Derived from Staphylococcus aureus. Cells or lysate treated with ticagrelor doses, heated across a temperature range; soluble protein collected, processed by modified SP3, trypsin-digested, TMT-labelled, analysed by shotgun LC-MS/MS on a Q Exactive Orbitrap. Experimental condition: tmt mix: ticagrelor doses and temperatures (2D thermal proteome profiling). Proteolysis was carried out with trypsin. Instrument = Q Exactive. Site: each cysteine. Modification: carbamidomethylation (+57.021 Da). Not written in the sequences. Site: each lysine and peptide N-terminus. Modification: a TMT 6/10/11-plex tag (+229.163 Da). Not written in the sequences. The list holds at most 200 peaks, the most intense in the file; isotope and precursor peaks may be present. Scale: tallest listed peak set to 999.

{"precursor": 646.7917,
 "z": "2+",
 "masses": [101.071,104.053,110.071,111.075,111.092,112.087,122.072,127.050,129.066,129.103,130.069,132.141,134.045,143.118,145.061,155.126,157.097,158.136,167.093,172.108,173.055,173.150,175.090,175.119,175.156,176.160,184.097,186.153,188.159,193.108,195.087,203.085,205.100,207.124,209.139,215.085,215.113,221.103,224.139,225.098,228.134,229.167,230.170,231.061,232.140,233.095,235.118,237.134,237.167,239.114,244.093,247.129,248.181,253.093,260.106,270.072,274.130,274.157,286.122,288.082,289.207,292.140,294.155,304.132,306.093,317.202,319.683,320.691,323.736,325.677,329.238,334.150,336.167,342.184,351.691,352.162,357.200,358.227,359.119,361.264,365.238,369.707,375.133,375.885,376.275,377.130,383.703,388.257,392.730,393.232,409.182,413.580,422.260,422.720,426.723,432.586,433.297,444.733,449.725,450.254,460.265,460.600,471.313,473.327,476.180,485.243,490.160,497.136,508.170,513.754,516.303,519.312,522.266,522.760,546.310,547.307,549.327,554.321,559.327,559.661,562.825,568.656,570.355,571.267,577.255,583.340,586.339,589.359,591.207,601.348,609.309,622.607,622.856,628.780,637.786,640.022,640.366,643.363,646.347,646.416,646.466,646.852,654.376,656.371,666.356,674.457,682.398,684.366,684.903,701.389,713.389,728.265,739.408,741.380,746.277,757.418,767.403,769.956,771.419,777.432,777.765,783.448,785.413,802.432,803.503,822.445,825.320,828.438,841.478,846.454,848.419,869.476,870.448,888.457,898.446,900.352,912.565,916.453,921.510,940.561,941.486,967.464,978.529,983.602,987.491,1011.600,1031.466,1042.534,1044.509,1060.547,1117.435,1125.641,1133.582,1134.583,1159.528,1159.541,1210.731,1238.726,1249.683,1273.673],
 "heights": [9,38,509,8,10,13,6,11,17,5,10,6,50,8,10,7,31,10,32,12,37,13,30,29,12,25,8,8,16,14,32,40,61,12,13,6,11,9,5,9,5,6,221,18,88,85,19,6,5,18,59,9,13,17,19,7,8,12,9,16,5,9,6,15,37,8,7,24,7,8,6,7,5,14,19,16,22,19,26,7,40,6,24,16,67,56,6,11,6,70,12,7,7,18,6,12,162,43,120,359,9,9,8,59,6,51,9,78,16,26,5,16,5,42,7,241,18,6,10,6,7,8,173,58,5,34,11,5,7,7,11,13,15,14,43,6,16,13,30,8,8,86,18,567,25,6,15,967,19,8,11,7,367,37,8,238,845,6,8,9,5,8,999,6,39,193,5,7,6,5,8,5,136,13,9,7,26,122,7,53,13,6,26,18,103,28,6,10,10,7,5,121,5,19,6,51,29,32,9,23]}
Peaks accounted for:
mz,ion
101.07,internal AG-CO
104.05,Imm-M
110.07,Imm-H
111.08,Imm-H isotope
129.07,internal AG
134.05,y1
145.06,internal GD-CO
173.06,internal GD
175.09,internal MA-CO
203.09,internal MA
205.10,internal TM-CO
207.12,internal PH-CO
215.09,internal TM-H2O
221.10,internal HT-H2O
230.17,whole tag
231.06,y2-H2O
233.10,internal TM
235.12,internal PH
239.11,internal HT
244.09,internal AGD
260.11,internal MAG
286.12,internal TMA-H2O
288.08,y3-H2O
292.14,internal GPH
304.13,internal TMA
306.09,y3
336.17,internal PHT
359.12,y4-H2O
365.24,a1
375.13,internal MAGD
377.13,y4
393.23,b1
422.26,a2
449.73,b6-H2O 2+
450.25,b2
485.24,b7-H2O 2+
490.16,y5-H2O
508.17,y5
513.75,b8-H2O 2+
519.31,a3
522.76,b8 2+
547.31,b3
571.27,b9-H2O 2+
591.21,y6-H2O
637.79,p-H2O 2+
656.37,a4
666.36,b4-H2O
684.37,b4
728.27,y7-H2O
746.28,y7
757.42,a5
767.40,b5-H2O
785.41,b5
825.32,y8-H2O
888.46,a6
898.45,b6-H2O
900.35,y9
916.45,b6
987.49,b7
1044.51,b8
1159.54,b9
Proposed peptide: YGPHTMAGDD
P(correct): 0.99
Modified residues: only the fixed ones; Monoisotopic mass: 1291.5706 Da; Precursor error: -1.3 ppm; Intensity explained: 68%; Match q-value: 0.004; Source protein: Pyruvate dehydrogenase E1 component subunit alpha (pdhA, P60089); Protein positions: 270-279; Taxon: Staphylococcus aureus; Peptide ends: one end was not made by the enzyme